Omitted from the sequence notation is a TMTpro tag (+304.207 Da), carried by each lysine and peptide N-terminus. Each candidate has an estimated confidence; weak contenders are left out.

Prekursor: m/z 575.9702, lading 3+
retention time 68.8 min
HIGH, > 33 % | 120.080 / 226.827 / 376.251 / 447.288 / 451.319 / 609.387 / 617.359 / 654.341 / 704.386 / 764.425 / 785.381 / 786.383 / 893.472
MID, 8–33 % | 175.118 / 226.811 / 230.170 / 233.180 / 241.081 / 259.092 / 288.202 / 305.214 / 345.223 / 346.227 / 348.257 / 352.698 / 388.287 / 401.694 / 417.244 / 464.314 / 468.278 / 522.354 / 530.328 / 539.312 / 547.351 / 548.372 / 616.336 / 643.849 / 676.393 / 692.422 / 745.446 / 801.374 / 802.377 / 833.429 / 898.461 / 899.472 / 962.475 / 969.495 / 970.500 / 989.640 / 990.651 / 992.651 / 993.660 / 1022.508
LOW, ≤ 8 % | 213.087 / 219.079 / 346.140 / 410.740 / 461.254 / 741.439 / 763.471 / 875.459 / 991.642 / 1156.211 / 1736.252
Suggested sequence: AAQEEEFSLELR 99%
Modifications: only the fixed ones | Elemental formula: C69[13C]7H121N17[15N]2O26 | Calculated monoisotopic mass: 1724.8906 Da | Mass error: -1.0 ppm | Cleavages seen: 10 of 11 | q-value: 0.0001
Labelled peaks: 120.080 (immonium F), 175.118 (y1), 288.202 (y2), 305.214 (cleaved tag), 348.257 (a1), 376.251 (b1), 417.244 (y3), 447.288 (b2), 530.328 (y4), 547.351 (a3), 617.359 (y5), 676.393 (a4), 704.386 (b4), 764.425 (y6), 833.429 (b5), 875.459 (y7-H2O), 893.472 (y7), 962.475 (b6), 1022.508 (y8)
Likely co-fragmented peptide: YADMLAM(+15.99)SAK/3 at m/z 575.65, with 451.319 (y1), 522.354 (y2), 539.312 (b2), 609.387 (y3), 654.341 (b3), 785.381 (b4), 898.461 (b5), 969.495 (b6)

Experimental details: Digestion of the proteins employed trypsin. The instrument used was Orbitrap Fusion Lumos.